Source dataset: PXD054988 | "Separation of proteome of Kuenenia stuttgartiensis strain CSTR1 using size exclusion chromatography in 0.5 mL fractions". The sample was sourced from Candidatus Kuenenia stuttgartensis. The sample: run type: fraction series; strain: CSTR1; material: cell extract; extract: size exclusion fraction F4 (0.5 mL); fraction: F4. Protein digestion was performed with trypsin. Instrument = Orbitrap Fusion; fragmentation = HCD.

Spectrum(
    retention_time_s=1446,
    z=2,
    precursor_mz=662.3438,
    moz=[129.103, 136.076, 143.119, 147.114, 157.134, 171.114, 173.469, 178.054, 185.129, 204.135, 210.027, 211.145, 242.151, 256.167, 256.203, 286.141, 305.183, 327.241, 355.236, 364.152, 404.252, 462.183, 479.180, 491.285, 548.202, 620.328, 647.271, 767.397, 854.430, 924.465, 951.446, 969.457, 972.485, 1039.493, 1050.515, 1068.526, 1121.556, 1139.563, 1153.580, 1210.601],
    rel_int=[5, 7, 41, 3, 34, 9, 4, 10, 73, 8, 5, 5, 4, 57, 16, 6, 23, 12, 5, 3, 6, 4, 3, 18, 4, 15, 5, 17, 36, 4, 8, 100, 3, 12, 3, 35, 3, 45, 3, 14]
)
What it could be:
1. LAAVDSFESVTGK [99%]
Modifications: none; Chemical formula: C58H94N14O21; Calculated monoisotopic mass: 1322.6718 Da; Error: +0.9 ppm; Bonds covered: 12 of 12; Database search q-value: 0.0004; From protein: Heavy metal translocating P-type ATPase (copA_3, A0A2C9CJI5); Organism: Kuenenia stuttgartiensis
Peak labels:
129.10 y(1)-H2O+
143.12 internal AV-CO
147.11 y(1)+
157.13 a(2)+
171.11 internal AV
185.13 b(2)+
204.14 y(2)+
242.15 internal AAV
256.17 b(3)+
286.14 internal AVD
305.18 y(3)+
327.24 a(4)+
355.24 b(4)+
364.15 internal SFE
404.25 y(4)+
479.18 internal DSFE
491.29 y(5)+
620.33 y(6)+
767.40 y(7)+
854.43 y(8)+
951.45 y(9)-H2O+
969.46 y(9)+
1050.52 y(10)-H2O+
1068.53 y(10)+
1121.56 y(11)-H2O+
1139.56 y(11)+
1210.60 y(12)+